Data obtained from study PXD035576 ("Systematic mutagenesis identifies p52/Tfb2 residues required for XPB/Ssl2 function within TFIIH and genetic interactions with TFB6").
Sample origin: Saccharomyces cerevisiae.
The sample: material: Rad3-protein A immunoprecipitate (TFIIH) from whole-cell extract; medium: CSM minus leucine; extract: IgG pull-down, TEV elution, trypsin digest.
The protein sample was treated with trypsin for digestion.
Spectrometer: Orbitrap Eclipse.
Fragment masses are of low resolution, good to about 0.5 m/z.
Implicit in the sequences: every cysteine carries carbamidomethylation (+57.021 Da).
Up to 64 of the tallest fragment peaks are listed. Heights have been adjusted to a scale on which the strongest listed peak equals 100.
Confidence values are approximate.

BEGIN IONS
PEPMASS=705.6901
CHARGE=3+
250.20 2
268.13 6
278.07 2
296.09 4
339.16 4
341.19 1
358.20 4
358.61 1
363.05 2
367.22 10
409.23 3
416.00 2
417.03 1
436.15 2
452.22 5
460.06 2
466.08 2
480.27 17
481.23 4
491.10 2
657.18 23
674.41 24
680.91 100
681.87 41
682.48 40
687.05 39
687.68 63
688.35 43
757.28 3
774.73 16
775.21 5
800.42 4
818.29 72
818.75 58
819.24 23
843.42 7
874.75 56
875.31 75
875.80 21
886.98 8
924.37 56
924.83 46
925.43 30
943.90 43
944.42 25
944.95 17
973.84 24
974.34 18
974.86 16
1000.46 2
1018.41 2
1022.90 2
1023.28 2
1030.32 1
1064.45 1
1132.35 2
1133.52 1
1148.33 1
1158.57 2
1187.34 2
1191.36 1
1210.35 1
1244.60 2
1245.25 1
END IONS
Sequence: APVVISESEEDEDRVAITR
ID confidence: almost certain, 99%
Mods: none
Formula: C88H147N25O35
Theoretical neutral mass: 2114.0491 Da
Precursor mass error: -0.3 ppm
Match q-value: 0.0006
From protein: General transcription and DNA repair factor IIH subunit SSL1 (SSL1, Q04673)
Protein positions: 2-20
Observed mass: 2114.048 Da
Residues the ladder does not order: E7-D13, R14-R19
What each peak is:
y6++: 358.20
y13++: 774.73
y14++: 818.29
y15++: 875.31
y16++: 924.37
y17++: 973.84
y18++: 1022.90
y18+++: 682.48
b3+: 268.13
b4+: 367.22
b5+: 480.27
a4+: 339.16
b5+ iso1: 481.23